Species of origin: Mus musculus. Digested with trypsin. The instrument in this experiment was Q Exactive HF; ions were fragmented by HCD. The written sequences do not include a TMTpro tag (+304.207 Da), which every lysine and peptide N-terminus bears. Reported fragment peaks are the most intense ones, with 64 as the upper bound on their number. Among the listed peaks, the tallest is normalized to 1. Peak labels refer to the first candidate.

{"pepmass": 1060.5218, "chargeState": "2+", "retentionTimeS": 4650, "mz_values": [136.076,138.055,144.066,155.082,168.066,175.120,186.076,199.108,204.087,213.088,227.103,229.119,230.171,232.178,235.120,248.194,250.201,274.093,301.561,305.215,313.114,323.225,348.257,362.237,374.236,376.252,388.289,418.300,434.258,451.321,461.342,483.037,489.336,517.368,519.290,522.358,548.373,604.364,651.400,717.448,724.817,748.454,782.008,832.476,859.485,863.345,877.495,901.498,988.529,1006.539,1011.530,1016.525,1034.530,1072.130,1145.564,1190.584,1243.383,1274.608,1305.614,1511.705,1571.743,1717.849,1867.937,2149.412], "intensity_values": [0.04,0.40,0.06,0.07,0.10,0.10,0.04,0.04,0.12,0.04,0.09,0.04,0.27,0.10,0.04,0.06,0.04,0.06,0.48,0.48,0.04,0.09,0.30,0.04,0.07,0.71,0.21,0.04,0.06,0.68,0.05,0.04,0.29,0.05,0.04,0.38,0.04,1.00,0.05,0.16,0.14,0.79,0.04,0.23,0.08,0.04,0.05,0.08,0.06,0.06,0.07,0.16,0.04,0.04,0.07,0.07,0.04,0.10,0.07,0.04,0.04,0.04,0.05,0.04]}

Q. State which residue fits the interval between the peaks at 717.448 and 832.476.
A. With a residue mass of 115.027, aspartate (D) matches the gap of 115.028.

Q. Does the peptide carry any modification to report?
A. Modified: yes (phosphorylation on S6).

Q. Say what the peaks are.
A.
451.321 y1
522.358 y2
651.400 y3
748.454 y4
877.495 y5
1006.539 y6
376.252 b1
489.336 b2
604.364 b3
717.448 b4
832.476 b5
859.485 y5-H2O
988.529 y6-H2O
1190.584 y8-H3PO4
1305.614 y9-H3PO4
901.498 b6-H3PO4
1016.525 b7-H3PO4
1145.564 b8-H3PO4
1274.608 b9-H3PO4
1571.743 b12-H3PO4
348.257 a1
461.342 a2
1011.530 parent-H3PO4^2
199.108 internal EP-CO
227.103 internal EP
229.119 internal LD
305.215 whole tag

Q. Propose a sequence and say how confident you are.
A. ALDIDS[Phospho]DEEPEAK
Certainty: secure, 99%

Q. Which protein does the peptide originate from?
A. Rho guanine nucleotide exchange factor 26 (Arhgef26, D3YYY8), residues 385 to 397.

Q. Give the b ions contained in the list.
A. b1, b2, b3, b4 and b5.